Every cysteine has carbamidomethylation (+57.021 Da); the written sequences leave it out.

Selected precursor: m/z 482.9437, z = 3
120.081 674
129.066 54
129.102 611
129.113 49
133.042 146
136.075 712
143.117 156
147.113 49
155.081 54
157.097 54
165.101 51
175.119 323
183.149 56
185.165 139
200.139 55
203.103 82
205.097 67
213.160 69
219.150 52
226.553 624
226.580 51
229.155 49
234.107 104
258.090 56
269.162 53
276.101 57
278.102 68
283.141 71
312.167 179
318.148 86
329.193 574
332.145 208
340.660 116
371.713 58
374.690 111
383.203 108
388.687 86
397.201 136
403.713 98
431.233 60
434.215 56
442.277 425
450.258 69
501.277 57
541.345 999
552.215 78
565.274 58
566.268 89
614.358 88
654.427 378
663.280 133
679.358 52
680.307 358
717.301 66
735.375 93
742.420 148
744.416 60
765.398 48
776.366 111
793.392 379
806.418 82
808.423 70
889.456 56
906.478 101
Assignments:
129.11 immonium R
155.08 int(PG)
165.10 y3++
175.12 y1
185.17 int(LV-CO)
213.16 int(LV)
312.17 y3-NH3
329.19 y3
332.15 b6-NH3++
340.66 b6++
388.69 b7-NH3++
397.20 b7++
442.28 y4
541.35 y5
566.27 b5
654.43 y6
663.28 b6-NH3
680.31 b6
765.40 a7
776.37 b7-NH3
793.39 b7
889.46 b8-NH3
906.48 b8
Proposed peptides:
* KHNDANILVLPGR | high
Error: -0.7 ppm; Share of listed intensity explained: 48%; From protein: Ribose 5-phosphate isomerase B (Ferpe_0994, H9UC60); Residues: 97-109; Taxon: Fervidobacterium pennivorans; Measured neutral mass: 1445.809 Da

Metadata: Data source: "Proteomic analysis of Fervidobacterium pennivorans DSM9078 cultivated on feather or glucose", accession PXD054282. Sample origin: Fervidobacterium pennivorans DSM 9078. Sample conditions: strain: DSM 9078; genome: CP003260. Enzyme: trypsin. Instrument | Orbitrap Exploris 480.